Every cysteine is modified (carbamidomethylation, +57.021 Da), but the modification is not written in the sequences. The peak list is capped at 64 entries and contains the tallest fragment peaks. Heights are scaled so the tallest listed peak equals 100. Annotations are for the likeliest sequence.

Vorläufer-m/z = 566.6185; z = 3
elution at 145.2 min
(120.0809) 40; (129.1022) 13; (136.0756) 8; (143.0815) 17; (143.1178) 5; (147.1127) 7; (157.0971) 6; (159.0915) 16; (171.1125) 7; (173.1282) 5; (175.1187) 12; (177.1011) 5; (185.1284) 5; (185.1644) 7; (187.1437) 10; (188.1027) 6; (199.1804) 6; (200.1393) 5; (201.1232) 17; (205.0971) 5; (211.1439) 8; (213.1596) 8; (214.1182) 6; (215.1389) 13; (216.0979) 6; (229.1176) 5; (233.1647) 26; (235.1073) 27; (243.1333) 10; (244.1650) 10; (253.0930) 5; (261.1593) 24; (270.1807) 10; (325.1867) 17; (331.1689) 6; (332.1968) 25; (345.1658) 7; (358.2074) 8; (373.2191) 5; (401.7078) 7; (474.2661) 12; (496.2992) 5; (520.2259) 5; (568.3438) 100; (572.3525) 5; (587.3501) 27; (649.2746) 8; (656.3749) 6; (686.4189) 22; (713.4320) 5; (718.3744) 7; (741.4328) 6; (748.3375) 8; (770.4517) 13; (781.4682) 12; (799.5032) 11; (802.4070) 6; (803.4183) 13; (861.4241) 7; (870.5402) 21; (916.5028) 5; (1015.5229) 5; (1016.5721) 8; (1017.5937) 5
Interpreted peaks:
| m/z | ion |
|---|---|
| 120.0809 | F immonium |
| 159.0915 | W immonium |
| 175.1187 | y1 |
| 235.1073 | a2 |
| 572.3525 | y5 |
| 656.3749 | y6-NH3 |
| 718.3744 | y12++ |
| 770.4517 | y7 |
Ranked matches:
1) DFWNLHDPTALNVR (0.90)
Formula: C77H112N22O22 | Theoretical neutral mass: 1696.8322 Da | Precursor mass error: +0.9 ppm | Intensity explained: 17% | Protein match: Caskin-2 (CASKIN2, Q8WXE0) | Protein positions: 291-304 | Species: Homo sapiens | Order not shown by the fragments: D1-F2, W3-D7, P8-T9, A10-V13
Probably co-isolated: LFALVLTPTR, 2+, precursor 565.85. Ions: b2 261.1593, b3 332.1968, y3 373.2191, y4 474.2661, y5 587.3501, y6 686.4189, y7 799.5032, y8 870.5402

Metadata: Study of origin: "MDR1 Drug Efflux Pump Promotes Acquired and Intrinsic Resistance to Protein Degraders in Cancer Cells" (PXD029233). The sample material stems from Homo sapiens. The study asks how cancer cells acquire resistance to PROTAC protein degraders. Total proteomes of degrader-resistant cancer cell lines, such as MZ1-resistant SUM159 cells, were compared with parental cells to identify resistance mechanisms, which pointed to the drug efflux pump MDR1. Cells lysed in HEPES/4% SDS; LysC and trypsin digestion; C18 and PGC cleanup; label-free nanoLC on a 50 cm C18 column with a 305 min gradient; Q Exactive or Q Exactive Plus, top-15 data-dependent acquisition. Recorded for this sample: strain: SUM159; material: cancer cells; resistance: MZ1-resistant; extract: total proteome. Digestion was done with trypsin. Which fragmentation method? HCD.